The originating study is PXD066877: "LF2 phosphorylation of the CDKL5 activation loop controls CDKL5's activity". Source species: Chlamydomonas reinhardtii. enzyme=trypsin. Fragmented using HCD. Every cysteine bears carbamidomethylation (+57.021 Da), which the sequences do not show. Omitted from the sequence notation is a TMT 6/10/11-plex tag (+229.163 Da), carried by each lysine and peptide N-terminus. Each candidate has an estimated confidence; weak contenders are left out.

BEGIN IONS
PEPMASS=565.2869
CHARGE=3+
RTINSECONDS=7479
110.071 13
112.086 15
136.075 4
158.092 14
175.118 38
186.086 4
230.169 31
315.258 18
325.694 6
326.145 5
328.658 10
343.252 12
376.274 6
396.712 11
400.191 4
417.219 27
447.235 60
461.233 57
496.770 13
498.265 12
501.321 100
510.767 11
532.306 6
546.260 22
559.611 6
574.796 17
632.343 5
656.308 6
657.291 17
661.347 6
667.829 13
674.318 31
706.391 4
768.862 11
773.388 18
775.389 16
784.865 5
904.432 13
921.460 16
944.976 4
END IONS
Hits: {"RYENEVQEGGQR": "99%"}
Mods: only the fixed ones
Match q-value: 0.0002
Protein: Uncharacterized protein (CHLRE_02g147350v5, A0A2K3E3M4)
Observed mass: 1692.839 Da
Residues whose order the peaks leave open: R1-N4, G10-Q11
Fragment assignments:
175.12 → y1
417.22 → y4
546.26 → y5
674.32 → y6
773.39 → y7
396.71 → b4 2+
921.46 → b5
461.23 → b5 2+
510.77 → b6 2+
574.80 → b7 2+
667.83 → b9 2+
158.09 → y1-NH3
400.19 → y4-NH3
656.31 → y6-H2O
657.29 → y6-NH3
328.66 → y6-H2O 2+
532.31 → b2-NH3
661.35 → b3-NH3
775.39 → b4-NH3
904.43 → b5-NH3
559.61 → prec-NH3 3+
186.09 → internal-GQ
112.09 → immonium R-NH3
136.08 → immonium Y
230.17 → intact tag